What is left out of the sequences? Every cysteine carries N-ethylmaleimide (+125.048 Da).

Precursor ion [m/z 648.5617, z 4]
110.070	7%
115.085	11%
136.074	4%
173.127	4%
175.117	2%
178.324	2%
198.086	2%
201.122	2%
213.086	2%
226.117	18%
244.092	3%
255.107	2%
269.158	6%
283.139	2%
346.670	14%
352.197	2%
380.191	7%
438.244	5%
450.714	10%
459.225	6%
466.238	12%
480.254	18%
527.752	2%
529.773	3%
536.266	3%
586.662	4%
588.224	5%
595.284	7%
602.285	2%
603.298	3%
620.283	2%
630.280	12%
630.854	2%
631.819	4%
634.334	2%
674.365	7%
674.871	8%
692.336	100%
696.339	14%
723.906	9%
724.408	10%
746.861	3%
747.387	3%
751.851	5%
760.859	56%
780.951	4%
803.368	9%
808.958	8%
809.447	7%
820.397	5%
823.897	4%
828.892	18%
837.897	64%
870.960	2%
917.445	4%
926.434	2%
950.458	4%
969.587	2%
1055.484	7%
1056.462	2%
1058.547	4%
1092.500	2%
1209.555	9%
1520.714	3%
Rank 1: SLQHPALSSHFGEEPGPQPDFASR
Posterior probability: 99%
Calculated monoisotopic mass: 2590.2201 Da
Precursor mass error: -0.9 ppm
Matched intensity: 74%
Species: Rhodotorula toruloides
Measured neutral mass: 2590.218 Da
Order not fixed by the main ion series: S1-L2, Q3-H4, P5-A6, L7-H10, P15-G16, F21-S23
Fragment ions: {"y6": 692.336, "b16²⁺": 837.897, "b14²⁺": 760.859, "y4": 480.254, "b16-H2O²⁺": 828.892, "int PQ": 226.117, "b13²⁺": 696.339, "y6²⁺": 346.670, "b4": 466.238, "y8-NH3²⁺": 450.714, "y7-NH3": 803.368, "int PGPQ": 380.191, "y5": 595.284, "Imm-H": 110.070, "y8²⁺": 459.225, "a4": 438.244, "y7": 820.397, "b14-H2O²⁺": 751.851, "b18²⁺": 950.458, "a2": 173.127, "b10": 1058.547, "b12²⁺": 631.819, "y8": 917.445, "b11²⁺": 603.298, "b14": 1520.714, "y10²⁺": 536.266, "b10²⁺": 529.773, "b2": 201.122, "y1": 175.117, "int GPQ": 283.139, "int PD": 213.086, "y10-NH3²⁺": 527.752, "b6": 634.334}

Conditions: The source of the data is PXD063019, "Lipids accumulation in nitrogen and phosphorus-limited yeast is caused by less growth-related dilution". Species in the dataset: Yarrowia lipolytica and Rhodotorula toruloides. Sample conditions: strain: IFO0880; material: cells; method: label-free data-dependent acquisition, Orbitrap Fusion Lumos. Enzymatic digestion was performed using trypsin. Fragmentation was carried out by HCD.